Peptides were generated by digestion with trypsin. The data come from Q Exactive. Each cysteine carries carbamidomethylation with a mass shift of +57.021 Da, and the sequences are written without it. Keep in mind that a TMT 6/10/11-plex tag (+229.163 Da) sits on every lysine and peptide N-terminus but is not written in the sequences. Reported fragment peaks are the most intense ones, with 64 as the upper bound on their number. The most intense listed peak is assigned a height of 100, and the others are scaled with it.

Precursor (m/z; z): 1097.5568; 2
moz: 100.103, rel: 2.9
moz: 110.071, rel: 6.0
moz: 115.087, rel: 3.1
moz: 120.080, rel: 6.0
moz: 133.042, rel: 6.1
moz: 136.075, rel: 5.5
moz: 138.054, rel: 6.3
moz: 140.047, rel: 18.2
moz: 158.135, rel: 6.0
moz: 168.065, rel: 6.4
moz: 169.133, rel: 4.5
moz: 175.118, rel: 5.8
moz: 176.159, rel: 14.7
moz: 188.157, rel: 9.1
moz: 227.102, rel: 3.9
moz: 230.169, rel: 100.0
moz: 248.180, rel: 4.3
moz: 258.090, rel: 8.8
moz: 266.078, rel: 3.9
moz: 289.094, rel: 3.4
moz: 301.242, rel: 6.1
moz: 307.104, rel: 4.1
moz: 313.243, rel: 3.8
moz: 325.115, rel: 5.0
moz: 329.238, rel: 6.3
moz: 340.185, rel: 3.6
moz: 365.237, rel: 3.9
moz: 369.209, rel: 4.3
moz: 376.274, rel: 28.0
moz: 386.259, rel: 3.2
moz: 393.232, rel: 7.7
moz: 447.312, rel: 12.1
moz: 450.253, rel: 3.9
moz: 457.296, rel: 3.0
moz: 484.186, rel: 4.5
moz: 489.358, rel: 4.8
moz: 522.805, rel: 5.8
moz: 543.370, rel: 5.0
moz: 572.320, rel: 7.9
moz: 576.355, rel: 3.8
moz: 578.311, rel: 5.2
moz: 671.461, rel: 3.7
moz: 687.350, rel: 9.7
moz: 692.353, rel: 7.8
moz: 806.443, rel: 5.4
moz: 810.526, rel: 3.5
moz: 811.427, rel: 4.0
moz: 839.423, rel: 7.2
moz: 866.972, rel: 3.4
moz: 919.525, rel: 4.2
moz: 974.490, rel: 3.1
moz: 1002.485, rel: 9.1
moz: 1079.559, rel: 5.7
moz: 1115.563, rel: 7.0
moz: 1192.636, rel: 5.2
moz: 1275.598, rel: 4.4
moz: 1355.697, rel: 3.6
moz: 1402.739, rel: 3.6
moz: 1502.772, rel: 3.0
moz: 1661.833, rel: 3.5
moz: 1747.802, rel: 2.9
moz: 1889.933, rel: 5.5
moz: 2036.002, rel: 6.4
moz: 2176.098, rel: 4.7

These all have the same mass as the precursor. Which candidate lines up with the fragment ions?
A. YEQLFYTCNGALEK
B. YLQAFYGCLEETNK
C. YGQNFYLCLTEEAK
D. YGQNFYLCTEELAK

Final answer: C, YGQNFYLCLTEEAK.

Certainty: fairly high
Peak identities:
m/z 230.169: intact tag
m/z 376.274: y1
m/z 447.312: y2
m/z 1002.485: b6
m/z 692.353: b4
m/z 393.232: b1
m/z 839.423: b5
m/z 1115.563: b7
m/z 133.042: imm. C(cam)
m/z 120.080: imm. F
m/z 1079.559: y7
m/z 136.075: imm. Y
m/z 806.443: y5
m/z 1192.636: y8
m/z 578.311: b3
m/z 1275.598: b8
m/z 919.525: y6
m/z 811.427: a5
m/z 450.253: b2
m/z 365.237: a1
m/z 576.355: y3
m/z 1355.697: y9
m/z 974.490: a6
m/z 1502.772: y10
m/z 1747.802: b12